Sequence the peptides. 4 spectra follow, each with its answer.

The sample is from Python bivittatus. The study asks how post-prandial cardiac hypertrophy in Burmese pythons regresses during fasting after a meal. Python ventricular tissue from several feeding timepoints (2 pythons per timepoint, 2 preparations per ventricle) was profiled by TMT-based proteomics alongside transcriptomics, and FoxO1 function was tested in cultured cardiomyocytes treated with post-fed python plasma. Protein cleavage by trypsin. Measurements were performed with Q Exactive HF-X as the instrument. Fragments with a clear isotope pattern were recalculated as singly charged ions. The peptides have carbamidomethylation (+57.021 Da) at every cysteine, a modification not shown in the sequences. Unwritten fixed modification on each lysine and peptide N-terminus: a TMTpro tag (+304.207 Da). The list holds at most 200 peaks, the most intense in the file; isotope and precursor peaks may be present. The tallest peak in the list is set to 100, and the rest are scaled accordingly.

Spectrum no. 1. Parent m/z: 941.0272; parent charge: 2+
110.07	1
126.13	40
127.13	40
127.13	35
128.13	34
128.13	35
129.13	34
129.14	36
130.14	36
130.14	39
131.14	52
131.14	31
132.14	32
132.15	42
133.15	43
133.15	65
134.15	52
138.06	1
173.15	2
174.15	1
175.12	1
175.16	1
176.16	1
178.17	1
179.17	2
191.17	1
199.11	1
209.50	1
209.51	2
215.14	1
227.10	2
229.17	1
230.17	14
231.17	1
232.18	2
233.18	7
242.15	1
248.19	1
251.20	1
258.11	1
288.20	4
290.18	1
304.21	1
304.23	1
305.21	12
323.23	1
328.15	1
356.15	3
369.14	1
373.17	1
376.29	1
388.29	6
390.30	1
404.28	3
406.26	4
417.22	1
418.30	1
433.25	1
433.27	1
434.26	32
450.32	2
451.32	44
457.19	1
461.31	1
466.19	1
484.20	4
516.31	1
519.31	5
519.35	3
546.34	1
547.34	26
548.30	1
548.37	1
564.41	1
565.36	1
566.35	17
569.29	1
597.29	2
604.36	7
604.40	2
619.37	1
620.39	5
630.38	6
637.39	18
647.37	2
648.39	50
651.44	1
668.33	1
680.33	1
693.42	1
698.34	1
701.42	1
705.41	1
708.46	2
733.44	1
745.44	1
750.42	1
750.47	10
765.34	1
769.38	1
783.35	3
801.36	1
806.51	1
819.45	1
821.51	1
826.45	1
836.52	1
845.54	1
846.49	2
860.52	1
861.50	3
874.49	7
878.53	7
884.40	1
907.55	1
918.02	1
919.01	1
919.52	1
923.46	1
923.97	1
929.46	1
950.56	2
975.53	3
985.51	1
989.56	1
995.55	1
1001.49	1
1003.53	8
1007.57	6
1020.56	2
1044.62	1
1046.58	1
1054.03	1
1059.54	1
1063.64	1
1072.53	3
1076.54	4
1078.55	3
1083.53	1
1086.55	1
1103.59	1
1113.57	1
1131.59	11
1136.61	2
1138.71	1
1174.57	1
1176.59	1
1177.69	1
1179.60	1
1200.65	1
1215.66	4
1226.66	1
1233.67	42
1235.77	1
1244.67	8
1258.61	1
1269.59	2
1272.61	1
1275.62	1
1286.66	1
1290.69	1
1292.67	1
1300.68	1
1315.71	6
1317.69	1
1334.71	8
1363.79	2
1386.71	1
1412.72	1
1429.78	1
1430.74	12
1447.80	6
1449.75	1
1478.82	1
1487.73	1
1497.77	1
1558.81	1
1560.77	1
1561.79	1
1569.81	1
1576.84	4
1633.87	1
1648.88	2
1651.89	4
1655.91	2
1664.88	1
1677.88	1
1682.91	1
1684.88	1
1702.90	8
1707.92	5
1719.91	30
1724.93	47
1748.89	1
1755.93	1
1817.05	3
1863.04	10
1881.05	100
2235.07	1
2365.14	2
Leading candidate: ELTPEEQLADK
Estimated probability: 99%
Backbone bonds with an ion: 10 of 10
Source protein: Eukaryotic translation initiation factor 3 subunit J (EIF3J, A0A9F2RDW2)
Residues: 72-82
Neutral mass: 1880.040 Da
Residues whose order the peaks leave open: none
Fragment matches: 126.13 is reporter, 127.13 is reporter, 127.13 is reporter, 128.13 is reporter, 128.13 is reporter, 129.13 is reporter, 129.14 is reporter, 130.14 is reporter, 130.14 is reporter, 131.14 is reporter, 131.14 is reporter, 132.14 is reporter, 132.15 is reporter, 133.15 is reporter, 133.15 is reporter, 134.15 is reporter, 199.11 is int TP, 215.14 is int LT, 227.10 is int PE, 242.15 is int QL, 258.11 is int EQ, 305.21 is whole tag, 328.15 is int TPE, 356.15 is int PEE, 406.26 is a_1, 434.26 is b_1, 451.32 is y_1, 457.19 is int TPEE, 484.20 is int PEEQ, 519.35 is a_2, 547.34 is b_2, 566.35 is y_2, 597.29 is int PEEQL, 619.37 is y_3-H2O, 620.39 is a_3, 630.38 is b_3-H2O, 637.39 is y_3, 648.39 is b_3, 668.33 is int PEEQLA, 733.44 is y_4-NH3, 745.44 is b_4, 750.47 is y_4, 846.49 is a_5, 860.52 is y_5-H2O, 861.50 is y_5-NH3, 874.49 is b_5, 878.53 is y_5, 975.53 is a_6, 985.51 is b_6-H2O, 989.56 is y_6-H2O, 1003.53 is b_6, 1007.57 is y_6, 1103.59 is a_7, 1113.57 is b_7-H2O, 1131.59 is b_7, 1136.61 is y_7, 1215.66 is y_8-H2O, 1226.66 is b_8-H2O, 1233.67 is y_8, 1244.67 is b_8, 1315.71 is b_9, 1317.69 is y_9-NH3, 1334.71 is y_9, 1412.72 is b_10-H2O, 1429.78 is y_10-H2O, 1430.74 is b_10, 1447.80 is y_10, 1881.05 is prec

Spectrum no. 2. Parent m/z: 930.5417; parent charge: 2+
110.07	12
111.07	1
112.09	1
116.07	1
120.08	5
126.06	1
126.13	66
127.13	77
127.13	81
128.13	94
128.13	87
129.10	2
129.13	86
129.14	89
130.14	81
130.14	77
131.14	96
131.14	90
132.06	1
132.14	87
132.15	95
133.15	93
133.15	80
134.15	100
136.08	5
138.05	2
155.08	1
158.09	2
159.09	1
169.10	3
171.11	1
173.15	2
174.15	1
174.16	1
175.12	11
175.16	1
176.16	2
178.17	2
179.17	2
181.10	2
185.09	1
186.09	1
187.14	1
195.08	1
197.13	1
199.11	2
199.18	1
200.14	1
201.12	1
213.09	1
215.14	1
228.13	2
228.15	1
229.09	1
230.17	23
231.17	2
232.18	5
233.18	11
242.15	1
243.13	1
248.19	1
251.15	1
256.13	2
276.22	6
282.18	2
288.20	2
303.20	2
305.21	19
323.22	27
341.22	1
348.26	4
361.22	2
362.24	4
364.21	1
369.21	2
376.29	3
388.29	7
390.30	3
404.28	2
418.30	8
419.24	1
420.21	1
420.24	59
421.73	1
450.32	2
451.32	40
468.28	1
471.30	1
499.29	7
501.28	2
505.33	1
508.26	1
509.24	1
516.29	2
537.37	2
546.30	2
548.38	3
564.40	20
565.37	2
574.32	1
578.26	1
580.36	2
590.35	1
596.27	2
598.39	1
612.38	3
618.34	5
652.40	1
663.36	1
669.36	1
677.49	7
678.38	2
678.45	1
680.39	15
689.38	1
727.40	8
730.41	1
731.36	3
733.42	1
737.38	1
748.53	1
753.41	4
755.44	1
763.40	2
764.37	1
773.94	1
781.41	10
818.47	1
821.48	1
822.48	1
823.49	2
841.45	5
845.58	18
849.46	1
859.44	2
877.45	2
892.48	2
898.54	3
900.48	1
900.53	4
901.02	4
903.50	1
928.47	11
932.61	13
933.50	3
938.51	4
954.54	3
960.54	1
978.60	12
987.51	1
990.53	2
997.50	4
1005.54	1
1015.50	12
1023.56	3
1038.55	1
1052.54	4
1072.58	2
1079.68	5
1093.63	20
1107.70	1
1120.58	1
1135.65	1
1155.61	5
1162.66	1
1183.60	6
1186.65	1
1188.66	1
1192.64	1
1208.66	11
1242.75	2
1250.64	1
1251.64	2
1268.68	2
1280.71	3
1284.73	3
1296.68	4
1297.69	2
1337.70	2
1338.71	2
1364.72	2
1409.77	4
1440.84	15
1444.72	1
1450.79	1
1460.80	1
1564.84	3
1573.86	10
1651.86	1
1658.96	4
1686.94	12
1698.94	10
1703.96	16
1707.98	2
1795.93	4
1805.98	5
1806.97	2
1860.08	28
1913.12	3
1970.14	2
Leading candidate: DPTYFSPAIIK
Estimated probability: 99%
Backbone bonds with an ion: 9 of 10
Source protein: Pumilio homolog 3 (PUM3, A0A9F2QW33)
Residues: 433-443
Neutral mass: 1859.069 Da
Residues whose order the peaks leave open: P2-T3
Fragment matches: 120.08 is imm. F, 126.13 is reporter, 127.13 is reporter, 127.13 is reporter, 128.13 is reporter, 128.13 is reporter, 129.13 is reporter, 129.14 is reporter, 130.14 is reporter, 130.14 is reporter, 131.14 is reporter, 131.14 is reporter, 132.14 is reporter, 132.15 is reporter, 133.15 is reporter, 133.15 is reporter, 134.15 is reporter, 136.08 is imm. Y, 256.13 is int SPA, 282.18 is int PAI, 305.21 is whole tag, 369.21 is int SPAI, 420.24 is b_1, 451.32 is y_1, 509.24 is int PTYF, 564.40 is y_2, 590.35 is a_3, 596.27 is int PTYFS, 618.34 is b_3, 677.49 is y_3, 748.53 is y_4, 753.41 is a_4, 781.41 is b_4, 845.58 is y_5, 900.48 is a_5, 928.47 is b_5, 932.61 is y_6, 987.51 is a_6, 997.50 is b_6-H2O, 1015.50 is b_6, 1079.68 is y_7, 1183.60 is b_8, 1242.75 is y_8, 1268.68 is a_9, 1296.68 is b_9, 1409.77 is b_10, 1440.84 is y_10, 1860.08 is prec

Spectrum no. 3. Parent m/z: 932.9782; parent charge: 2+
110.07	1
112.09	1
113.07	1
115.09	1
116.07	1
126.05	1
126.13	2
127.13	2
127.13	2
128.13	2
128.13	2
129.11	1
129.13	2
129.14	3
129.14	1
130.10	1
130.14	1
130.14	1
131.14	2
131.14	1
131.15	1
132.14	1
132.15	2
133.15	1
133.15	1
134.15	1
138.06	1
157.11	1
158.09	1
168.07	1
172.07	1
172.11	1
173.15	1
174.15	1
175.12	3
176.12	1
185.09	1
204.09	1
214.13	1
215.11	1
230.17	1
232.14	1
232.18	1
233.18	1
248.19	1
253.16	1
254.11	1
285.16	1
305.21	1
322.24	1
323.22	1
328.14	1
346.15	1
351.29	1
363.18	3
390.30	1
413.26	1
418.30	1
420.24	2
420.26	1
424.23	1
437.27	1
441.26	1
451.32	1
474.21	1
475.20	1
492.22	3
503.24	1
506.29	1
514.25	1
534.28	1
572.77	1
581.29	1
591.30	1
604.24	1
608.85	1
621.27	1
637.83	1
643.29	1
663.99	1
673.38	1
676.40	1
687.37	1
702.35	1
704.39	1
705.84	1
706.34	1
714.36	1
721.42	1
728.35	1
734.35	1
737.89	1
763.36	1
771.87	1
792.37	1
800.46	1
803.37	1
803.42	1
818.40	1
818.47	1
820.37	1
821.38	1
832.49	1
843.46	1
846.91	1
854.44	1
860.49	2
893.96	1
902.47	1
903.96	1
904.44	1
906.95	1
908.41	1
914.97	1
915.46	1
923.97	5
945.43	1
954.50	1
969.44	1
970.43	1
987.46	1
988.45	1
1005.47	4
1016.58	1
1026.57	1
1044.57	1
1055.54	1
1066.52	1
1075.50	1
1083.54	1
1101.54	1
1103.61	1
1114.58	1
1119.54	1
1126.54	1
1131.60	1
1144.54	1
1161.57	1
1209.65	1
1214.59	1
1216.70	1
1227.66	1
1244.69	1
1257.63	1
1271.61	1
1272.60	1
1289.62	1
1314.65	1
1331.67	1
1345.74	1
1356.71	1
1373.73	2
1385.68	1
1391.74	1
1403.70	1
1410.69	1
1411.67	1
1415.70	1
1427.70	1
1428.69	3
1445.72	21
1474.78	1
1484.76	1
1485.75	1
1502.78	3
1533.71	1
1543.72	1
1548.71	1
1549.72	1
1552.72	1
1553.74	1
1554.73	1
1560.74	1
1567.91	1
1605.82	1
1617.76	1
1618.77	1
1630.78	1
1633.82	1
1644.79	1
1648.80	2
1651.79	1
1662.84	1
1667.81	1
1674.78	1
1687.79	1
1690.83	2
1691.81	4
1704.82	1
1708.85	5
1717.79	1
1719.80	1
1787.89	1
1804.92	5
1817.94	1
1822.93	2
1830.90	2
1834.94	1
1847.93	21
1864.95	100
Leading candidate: DNGIRPSSLEEMGR
Estimated probability: 90%
Backbone bonds with an ion: 13 of 13
Source protein: Trifunctional enzyme subunit beta, mitochondrial (HADHB, A0A9F2QAJ6)
Residues: 277-290
Neutral mass: 1863.942 Da
Residues whose order the peaks leave open: none
Fragment matches: 112.09 is imm. R-NH3, 126.13 is reporter, 127.13 is reporter, 127.13 is reporter, 128.13 is reporter, 128.13 is reporter, 129.11 is imm. R, 129.13 is reporter, 129.14 is reporter, 129.14 is reporter, 130.14 is reporter, 130.14 is reporter, 131.14 is reporter, 131.14 is reporter, 131.15 is reporter, 132.14 is reporter, 132.15 is reporter, 133.15 is reporter, 133.15 is reporter, 134.15 is reporter, 157.11 is y_1-H2O, 158.09 is y_1-NH3, 175.12 is y_1, 176.12 is y_1 iso1, 214.13 is y_2-H2O, 215.11 is y_2-NH3, 232.14 is y_2, 285.16 is int NGI, 305.21 is whole tag, 346.15 is y_3-NH3, 363.18 is y_3, 420.24 is b_1, 441.26 is int NGIR, 474.21 is y_4-H2O, 475.20 is y_4-NH3, 492.22 is y_4, 503.24 is y_9^2+, 506.29 is a_2, 514.25 is int PSSLE, 534.28 is b_2, 572.77 is y_10-NH3^2+, 581.29 is y_10^2+, 591.30 is b_3, 604.24 is y_5-NH3, 621.27 is y_5, 637.83 is y_11^2+, 643.29 is int PSSLEE, 676.40 is a_4, 687.37 is b_10^2+, 704.39 is b_4, 714.36 is y_13-H2O^2+, 734.35 is y_6, 803.37 is y_7-H2O, 821.38 is y_7, 832.49 is a_5, 843.46 is b_5-NH3, 860.49 is b_5, 908.41 is y_8, 923.97 is prec-H2O^2+, 987.46 is y_9-H2O, 988.45 is y_9-NH3, 1005.47 is y_9, 1016.58 is a_7, 1026.57 is b_7-H2O, 1044.57 is b_7, 1103.61 is a_8, 1114.58 is b_8-NH3, 1131.60 is b_8, 1144.54 is y_10-NH3, 1161.57 is y_10, 1216.70 is a_9, 1227.66 is b_9-NH3, 1244.69 is b_9, 1257.63 is y_11-NH3, 1314.65 is y_12-NH3, 1331.67 is y_12, 1345.74 is a_10, 1356.71 is b_10-NH3, 1373.73 is b_10, 1427.70 is y_13-H2O, 1428.69 is y_13-NH3, 1445.72 is y_13, 1474.78 is a_11, 1484.76 is b_11-H2O, 1485.75 is b_11-NH3, 1502.78 is b_11, 1605.82 is a_12, 1633.82 is b_12, 1662.84 is a_13, 1690.83 is b_13, 1864.95 is prec

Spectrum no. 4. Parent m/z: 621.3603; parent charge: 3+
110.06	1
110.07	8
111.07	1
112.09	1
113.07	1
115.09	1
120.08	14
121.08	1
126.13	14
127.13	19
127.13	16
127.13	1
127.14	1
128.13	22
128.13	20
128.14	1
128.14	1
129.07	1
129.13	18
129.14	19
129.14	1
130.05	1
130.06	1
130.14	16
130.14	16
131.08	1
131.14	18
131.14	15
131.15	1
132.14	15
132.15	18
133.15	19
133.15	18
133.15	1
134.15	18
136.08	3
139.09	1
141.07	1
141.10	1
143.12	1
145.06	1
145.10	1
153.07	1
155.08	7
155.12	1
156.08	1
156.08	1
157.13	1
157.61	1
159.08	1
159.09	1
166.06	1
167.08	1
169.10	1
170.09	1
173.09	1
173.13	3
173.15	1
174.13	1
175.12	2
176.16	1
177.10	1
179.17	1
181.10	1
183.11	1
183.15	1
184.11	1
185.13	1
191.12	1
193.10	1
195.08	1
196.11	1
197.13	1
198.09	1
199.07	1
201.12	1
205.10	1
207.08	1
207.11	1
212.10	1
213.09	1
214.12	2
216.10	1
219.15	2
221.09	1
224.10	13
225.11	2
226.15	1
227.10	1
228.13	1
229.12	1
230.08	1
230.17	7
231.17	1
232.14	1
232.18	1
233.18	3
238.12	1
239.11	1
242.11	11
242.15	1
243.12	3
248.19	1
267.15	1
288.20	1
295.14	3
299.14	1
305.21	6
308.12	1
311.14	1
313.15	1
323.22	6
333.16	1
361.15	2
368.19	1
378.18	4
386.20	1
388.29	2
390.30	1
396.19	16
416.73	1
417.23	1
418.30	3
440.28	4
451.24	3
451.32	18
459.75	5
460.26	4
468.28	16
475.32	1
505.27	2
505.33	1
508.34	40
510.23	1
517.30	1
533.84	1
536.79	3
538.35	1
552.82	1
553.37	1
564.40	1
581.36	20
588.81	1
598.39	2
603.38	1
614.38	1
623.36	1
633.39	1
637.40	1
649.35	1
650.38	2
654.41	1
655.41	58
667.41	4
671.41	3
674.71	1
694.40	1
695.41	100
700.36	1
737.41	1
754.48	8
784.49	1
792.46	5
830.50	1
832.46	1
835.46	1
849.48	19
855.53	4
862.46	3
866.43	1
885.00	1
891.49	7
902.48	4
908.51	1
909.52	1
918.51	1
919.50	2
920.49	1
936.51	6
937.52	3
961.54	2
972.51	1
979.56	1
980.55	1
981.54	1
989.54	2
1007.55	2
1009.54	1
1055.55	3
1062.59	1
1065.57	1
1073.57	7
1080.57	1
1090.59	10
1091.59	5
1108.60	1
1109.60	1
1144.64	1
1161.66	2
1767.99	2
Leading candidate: YINPGSATVFGK
Estimated probability: 99%
Backbone bonds with an ion: 11 of 11
Source protein: Laminin subunit alpha-5-like (LOC103052526, A0A9F5J3R0)
Residues: 873-884
Neutral mass: 1861.059 Da
Residues whose order the peaks leave open: none
Fragment matches: 120.08 is imm. F, 121.08 is imm. F iso1, 126.13 is reporter, 127.13 is reporter, 127.13 is reporter, 127.13 is reporter, 127.14 is reporter, 128.13 is reporter, 128.13 is reporter, 128.14 is reporter, 128.14 is reporter, 129.13 is reporter, 129.14 is reporter, 129.14 is reporter, 130.14 is reporter, 130.14 is reporter, 131.08 is int SA-CO, 131.14 is reporter, 131.14 is reporter, 131.15 is reporter, 132.14 is reporter, 132.15 is reporter, 133.15 is reporter, 133.15 is reporter, 133.15 is reporter, 134.15 is reporter, 136.08 is imm. Y, 141.07 is int SA-H2O, 145.06 is int GS, 145.10 is int AT-CO, 155.08 is int PG, 156.08 is int PG iso1, 159.08 is int SA, 173.09 is int AT, 173.13 is int TV-CO, 174.13 is int TV-CO iso1, 177.10 is int FG-CO, 183.11 is int TV-H2O, 184.11 is int NP-CO, 198.09 is int GSA-H2O, 201.12 is int TV, 205.10 is int FG, 212.10 is int NP, 216.10 is int GSA, 224.10 is int PGS-H2O, 225.11 is int PGS-H2O iso1, 228.13 is int IN, 242.11 is int PGS, 243.12 is int PGS iso1, 305.21 is whole tag, 313.15 is int PGSA, 440.28 is a_1, 451.32 is y_1, 468.28 is b_1, 508.34 is y_2, 553.37 is a_2, 581.36 is b_2, 637.40 is y_3-H2O, 655.41 is y_3, 667.41 is a_3, 695.41 is b_3, 754.48 is y_4, 792.46 is b_4, 832.46 is b_5-NH3, 849.48 is b_5, 855.53 is y_5, 908.51 is a_6, 909.52 is a_6 iso1, 918.51 is b_6-H2O, 936.51 is b_6, 937.52 is b_6 iso1, 979.56 is a_7, 980.55 is a_7 iso1, 989.54 is b_7-H2O, 1007.55 is b_7, 1090.59 is b_8-H2O, 1091.59 is b_8-H2O iso1, 1108.60 is b_8, 1109.60 is b_8 iso1